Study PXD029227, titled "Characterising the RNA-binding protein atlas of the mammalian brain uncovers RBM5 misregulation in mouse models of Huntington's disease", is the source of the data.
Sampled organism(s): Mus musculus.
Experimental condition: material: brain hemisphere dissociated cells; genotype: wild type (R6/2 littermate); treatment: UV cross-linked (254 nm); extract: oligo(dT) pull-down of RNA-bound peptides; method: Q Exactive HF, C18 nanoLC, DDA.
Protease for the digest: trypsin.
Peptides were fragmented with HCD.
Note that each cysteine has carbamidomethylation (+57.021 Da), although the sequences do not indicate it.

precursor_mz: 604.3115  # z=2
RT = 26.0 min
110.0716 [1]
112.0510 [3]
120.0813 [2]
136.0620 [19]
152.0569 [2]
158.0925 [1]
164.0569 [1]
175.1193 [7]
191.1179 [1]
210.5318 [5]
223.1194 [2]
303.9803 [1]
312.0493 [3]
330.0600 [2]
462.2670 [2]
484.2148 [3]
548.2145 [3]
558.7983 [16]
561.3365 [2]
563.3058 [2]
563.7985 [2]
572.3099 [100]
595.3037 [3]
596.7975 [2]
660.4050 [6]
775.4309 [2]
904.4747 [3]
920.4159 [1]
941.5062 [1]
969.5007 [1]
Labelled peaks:
175.1193	y1
462.2670	y4
561.3365	y5
660.4050	y6
775.4309	y7
904.4747	y8
548.2145	b4
920.4159	b8
158.0925	y1-NH3
484.2148	b4-CH4SO
969.5007	b9-CH4SO
572.3099	precursor-CH4SO++
595.3037	precursor-H2O++
Possible identities:
1. M(ox)REDVVSSIR [fairly confident]
PTMs: oxidation on M1
Formula: C48H86N16O18S
Calculated mass: 1206.6027 Da
Share of listed intensity explained: 66%
Cleavages seen: 7 of 9
Neutral mass: 1206.608 Da
Residues the ladder does not order: M1-R2